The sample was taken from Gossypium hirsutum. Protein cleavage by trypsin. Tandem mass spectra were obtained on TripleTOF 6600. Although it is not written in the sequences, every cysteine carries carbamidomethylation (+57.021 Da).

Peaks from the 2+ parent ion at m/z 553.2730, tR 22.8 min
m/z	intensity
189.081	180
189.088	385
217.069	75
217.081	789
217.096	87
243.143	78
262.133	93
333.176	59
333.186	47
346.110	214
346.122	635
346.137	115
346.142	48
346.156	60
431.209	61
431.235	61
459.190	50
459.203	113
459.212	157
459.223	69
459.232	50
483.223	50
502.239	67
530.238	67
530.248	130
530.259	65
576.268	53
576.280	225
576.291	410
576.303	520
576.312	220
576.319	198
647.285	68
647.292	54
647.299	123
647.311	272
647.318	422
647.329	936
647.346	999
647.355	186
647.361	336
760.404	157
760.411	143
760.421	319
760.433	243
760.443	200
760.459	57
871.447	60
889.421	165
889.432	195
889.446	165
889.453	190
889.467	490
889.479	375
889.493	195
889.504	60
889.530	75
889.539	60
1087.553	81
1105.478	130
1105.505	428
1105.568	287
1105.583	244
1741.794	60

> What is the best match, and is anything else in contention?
{"SEEIAGSVADK": "confident, 99%"}

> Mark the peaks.
y7 at 647.329; b2 at 217.081; b3 at 346.122; y6 at 576.303; y9 at 889.467; a2 at 189.088; y8 at 760.421; b4 at 459.212; b5 at 530.248; y9-18 at 871.447; y3 at 333.176

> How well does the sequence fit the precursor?
Error +1.4 ppm vs. calculated m/z 553.2722.

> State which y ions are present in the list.
y3, y6, y7, y8 and y9.

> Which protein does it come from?
Uncharacterized protein ECU03_1610 (LOC107924971, A0A1U8LCZ0), residues 165 to 175; it is shared, with other genes numbering 1.

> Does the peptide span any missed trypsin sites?
No, none.